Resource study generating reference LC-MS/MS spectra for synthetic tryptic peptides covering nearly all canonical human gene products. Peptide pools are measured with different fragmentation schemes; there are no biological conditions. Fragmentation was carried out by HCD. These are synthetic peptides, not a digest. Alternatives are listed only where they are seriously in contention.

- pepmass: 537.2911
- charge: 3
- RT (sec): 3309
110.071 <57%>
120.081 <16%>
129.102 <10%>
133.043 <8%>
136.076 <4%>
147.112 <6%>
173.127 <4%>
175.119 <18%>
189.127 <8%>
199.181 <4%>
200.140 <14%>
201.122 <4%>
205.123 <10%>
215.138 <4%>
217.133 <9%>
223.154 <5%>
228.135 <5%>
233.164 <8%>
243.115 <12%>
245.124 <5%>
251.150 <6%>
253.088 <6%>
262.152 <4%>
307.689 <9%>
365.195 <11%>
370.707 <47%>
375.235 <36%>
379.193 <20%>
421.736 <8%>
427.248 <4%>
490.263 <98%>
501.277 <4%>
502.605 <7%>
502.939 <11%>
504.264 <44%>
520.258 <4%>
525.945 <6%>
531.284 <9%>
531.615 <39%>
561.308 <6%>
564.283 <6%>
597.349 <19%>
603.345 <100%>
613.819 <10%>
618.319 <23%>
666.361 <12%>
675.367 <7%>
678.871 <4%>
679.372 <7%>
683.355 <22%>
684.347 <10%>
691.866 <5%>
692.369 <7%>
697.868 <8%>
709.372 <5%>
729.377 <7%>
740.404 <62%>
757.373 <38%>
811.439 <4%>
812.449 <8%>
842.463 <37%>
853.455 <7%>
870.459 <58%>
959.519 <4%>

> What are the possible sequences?
NIRVNC(cam)LHLDLSR (high)

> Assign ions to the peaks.
603.35 y5; 490.26 y4; 740.40 y6; 870.46 b7; 110.07 Imm-H; 370.71 y6(2+); 504.26 b8(2+); 531.62 p-NH3(3+); 757.37 b6; 842.46 a7; 375.24 y3; 618.32 b10(2+); 683.36 y11-NH3(2+); 379.19 b6(2+); 597.35 b5; 175.12 y1; 200.14 a2; 613.82 y10(2+); 531.28 p-H2O(3+); 133.04 Imm-C(cam); 692.37 y11(2+) M+1; 251.15 LH internal; 564.28 y9(2+); 709.37 b12-H2O(2+); 245.12 y2-NH3; 228.14 b2; 691.87 y11(2+); 223.15 LH-CO internal; 173.13 LS-CO internal; 262.15 y2; 201.12 LS internal; 427.25 y7(2+)

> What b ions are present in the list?
b2, b5, b6, b7, b8 and b10.

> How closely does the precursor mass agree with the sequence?
The calculated value is m/z 537.2912, and the resulting error is -0.2 ppm.